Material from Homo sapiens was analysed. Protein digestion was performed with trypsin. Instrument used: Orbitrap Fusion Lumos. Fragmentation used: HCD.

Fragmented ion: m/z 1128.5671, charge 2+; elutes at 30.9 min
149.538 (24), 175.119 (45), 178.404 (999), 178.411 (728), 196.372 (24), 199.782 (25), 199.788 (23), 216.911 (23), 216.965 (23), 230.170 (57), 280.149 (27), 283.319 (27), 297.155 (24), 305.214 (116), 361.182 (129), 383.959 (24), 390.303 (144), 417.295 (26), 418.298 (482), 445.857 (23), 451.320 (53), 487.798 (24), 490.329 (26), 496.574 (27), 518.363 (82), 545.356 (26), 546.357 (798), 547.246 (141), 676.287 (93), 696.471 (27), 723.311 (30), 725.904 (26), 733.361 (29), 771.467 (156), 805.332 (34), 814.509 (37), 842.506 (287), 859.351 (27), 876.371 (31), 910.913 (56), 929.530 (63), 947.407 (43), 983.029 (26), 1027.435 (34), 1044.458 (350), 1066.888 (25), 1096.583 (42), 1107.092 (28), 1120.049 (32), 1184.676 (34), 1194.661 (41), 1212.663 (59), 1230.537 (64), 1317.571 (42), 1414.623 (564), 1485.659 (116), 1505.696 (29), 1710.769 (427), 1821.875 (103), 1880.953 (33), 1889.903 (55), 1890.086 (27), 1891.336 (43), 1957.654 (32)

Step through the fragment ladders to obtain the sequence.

The precursor sits at m/z 1128.5671 with charge 2+, so the neutral mass is 2255.120 Da.

y series read C-terminus first; origin at water plus a proton (19.018):
y1 175.119: +156.101 = R
y? 361.182: +186.063 = a gap that may be W, or A + D, or E + G (this step gives no order)
y? 547.246: +186.064 = a gap that may be W, or A + D, or E + G (this step gives no order)
y? 676.287: +129.041 = E
y? 805.332: +129.045 = E
y? 876.371: +71.039 = A
y? 947.407: +71.036 = A
y? 1044.458: +97.051 = P
y? 1230.537: +186.079 = W
y? 1317.571: +87.034 = S
y? 1414.623: +97.052 = P
y? 1485.659: +71.036 = A
y? 1710.769: +225.110 = a gap that may be P + Q (this step gives no order)
MH+ exceeds the last y ion by 545.36, corresponding to a gap that may be L/I + Q, after taking off the terminal +304.21 (this step gives no order)

For the b series, read from the N-terminus and start from a proton (1.007):
b1 418.298: +417.291 = L/I with the terminal +304.21
b2 546.357: +128.059 = Q
b4 771.467: +225.110 = a gap that may be P + Q (this step gives no order)
b5 842.506: +71.039 = A
b? 1212.663: +370.157 = an unread stretch

Result: [+304.2071]-LQ<225.110>APSWPAAEE<186.064><186.063>R, incomplete where a mass is shown. Each L may be isoleucine.

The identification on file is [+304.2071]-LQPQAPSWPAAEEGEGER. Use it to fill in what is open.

PQ accounts for the 225.110 gap (calc. 225.111).
GE accounts for the 186.064 gap (calc. 186.064).
GE accounts for the 186.063 gap (calc. 186.064).
Calculated mass 2255.114 Da; observed 2255.120 Da.

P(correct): 99%
Peak identities: y(1) 175.119, int. PQA 297.155, whole tag 305.214, y(3) 361.182, a(1) 390.303, b(1) 418.298, a(2) 518.363, b(2) 546.357, y(5) 547.246, y(6) 676.287, b(4) 771.467, y(7) 805.332, a(5) 814.509, b(5) 842.506, y(8) 876.371, y(17)-H2O++ 910.913, y(9) 947.407, y(10)-NH3 1027.435, y(10) 1044.458, precursor-NH3++ 1120.049, a(8) 1184.676, b(8)-H2O 1194.661, b(8) 1212.663, y(11) 1230.537, y(12) 1317.571, y(13) 1414.623, y(14) 1485.659, y(16) 1710.769